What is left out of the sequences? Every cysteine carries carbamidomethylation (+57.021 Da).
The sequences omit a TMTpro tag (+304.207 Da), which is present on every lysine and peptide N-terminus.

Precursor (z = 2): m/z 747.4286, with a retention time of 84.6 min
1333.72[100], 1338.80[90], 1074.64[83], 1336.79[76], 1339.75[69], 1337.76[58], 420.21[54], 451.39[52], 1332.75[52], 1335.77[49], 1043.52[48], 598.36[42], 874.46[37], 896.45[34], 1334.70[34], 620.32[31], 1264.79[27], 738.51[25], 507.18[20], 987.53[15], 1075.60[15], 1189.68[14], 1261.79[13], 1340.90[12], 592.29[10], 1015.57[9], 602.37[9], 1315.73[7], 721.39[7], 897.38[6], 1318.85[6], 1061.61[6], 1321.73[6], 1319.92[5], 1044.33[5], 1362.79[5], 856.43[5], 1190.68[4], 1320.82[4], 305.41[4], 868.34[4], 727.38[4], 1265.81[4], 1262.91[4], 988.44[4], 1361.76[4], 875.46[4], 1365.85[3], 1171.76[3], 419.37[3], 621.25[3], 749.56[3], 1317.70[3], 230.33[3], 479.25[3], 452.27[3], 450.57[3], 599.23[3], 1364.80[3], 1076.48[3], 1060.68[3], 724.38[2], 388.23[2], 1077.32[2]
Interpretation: DSIEFFK
Estimated probability: 0.99
PTMs: only the fixed ones | Molecular formula: C58[13C]14H110N10[15N]4O19 | Theoretical neutral mass: 1492.8423 Da | Error: +0.2 ppm | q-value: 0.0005 | Observed mass: 1492.843 Da | Order not fixed by the main ion series: E4-F5
Peak labels: 420.21 (b1), 451.39 (y1), 452.27 (y1 iso1), 479.25 (a2), 507.18 (b2), 592.29 (a3), 598.36 (y2), 599.23 (y2 iso1), 602.37 (b3-H2O), 620.32 (b3), 621.25 (b3 iso1), 721.39 (a4), 727.38 (y3-H2O), 738.51 (parent-H2O++), 856.43 (y4-H2O), 874.46 (y4), 875.46 (y4 iso1), 896.45 (b5), 897.38 (b5 iso1), 987.53 (y5), 988.44 (y5 iso1), 1015.57 (a6), 1043.52 (b6), 1044.33 (b6 iso1), 1074.64 (y6), 1075.60 (y6 iso1)

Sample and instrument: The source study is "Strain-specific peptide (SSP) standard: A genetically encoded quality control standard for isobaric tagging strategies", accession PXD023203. The sample originates from Mus musculus. Conditions of this sample: material: liver; mixed channels: liver from 8 mouse strains (129S1/SvImJ, A/J, C57BL/6J, CAST/EiJ, NOD/ShiLtJ, NZO/HlLtJ, PWK/PhJ, WSB/EiJ). Proteins were subjected to digestion with trypsin. Mass spectrometer: Orbitrap Eclipse. Fragmentation method: CID. Low-resolution MS/MS; allow 0.5 m/z on fragment masses.